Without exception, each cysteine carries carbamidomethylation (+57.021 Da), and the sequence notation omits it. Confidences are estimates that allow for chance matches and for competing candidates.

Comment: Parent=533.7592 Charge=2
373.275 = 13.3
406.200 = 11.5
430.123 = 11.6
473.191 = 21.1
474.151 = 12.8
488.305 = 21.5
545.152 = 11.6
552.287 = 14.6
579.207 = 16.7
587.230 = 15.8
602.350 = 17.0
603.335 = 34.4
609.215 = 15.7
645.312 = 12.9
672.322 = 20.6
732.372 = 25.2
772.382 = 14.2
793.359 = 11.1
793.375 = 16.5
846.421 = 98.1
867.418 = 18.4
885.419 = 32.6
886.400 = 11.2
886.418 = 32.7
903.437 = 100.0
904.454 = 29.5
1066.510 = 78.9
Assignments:
m/z 373.28: y3 +IIK
m/z 488.31: y4 +D
m/z 603.34: y5 +D
m/z 732.37: y6 +E
m/z 846.42: y7 +N
m/z 903.44: y8 +G
m/z 579.21: b5
m/z 885.42: y8-H2O
m/z 886.42: y8-NH3
Possible identities:
1. YGNEDDIIK (prob. 0.99)
Mods: none; Calculated mass: 1065.4979 Da; Mass error: +5.6 ppm; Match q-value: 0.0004; Order taken from the database: I7-K9

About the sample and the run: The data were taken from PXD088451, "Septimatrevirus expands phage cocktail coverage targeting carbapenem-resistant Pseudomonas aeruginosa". Digest: trypsin. MS instrument: timsTOF HT.